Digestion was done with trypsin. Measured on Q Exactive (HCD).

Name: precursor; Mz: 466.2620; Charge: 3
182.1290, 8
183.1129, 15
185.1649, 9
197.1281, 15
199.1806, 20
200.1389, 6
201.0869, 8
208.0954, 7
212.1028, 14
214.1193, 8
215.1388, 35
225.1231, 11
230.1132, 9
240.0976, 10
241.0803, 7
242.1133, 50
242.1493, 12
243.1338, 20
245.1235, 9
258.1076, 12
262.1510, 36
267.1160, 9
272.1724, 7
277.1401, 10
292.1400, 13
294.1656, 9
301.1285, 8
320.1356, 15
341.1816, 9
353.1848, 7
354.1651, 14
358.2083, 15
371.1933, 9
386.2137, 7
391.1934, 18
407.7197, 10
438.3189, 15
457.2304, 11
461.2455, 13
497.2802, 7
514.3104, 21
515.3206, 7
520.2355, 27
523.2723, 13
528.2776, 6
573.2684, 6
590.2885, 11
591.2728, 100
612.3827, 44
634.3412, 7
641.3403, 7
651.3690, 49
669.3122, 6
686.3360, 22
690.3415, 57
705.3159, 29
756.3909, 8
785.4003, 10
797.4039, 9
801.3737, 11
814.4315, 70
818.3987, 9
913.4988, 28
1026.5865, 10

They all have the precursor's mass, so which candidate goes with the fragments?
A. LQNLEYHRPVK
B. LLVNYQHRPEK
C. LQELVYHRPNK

Choice C (LQELVYHRPNK).

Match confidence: confident, 99%
Annotation: 225.1231 b2-NH3; 242.1493 b2; 341.1816 y3-NH3; 353.1848 b3-H2O; 354.1651 b3-NH3; 358.2083 y3; 371.1933 b3; 407.7197 y6++; 457.2304 YHR internal; 497.2802 y4-NH3; 514.3104 y4; 634.3412 y5-NH3; 651.3690 y5; 797.4039 y6-NH3; 814.4315 y6; 913.4988 y7; 1026.5865 y8
Likely also present: LLDEAGTGR/2 at m/z 466.25, with 461.2455 y5; 590.2885 y6; 705.3159 y7; 818.3987 y8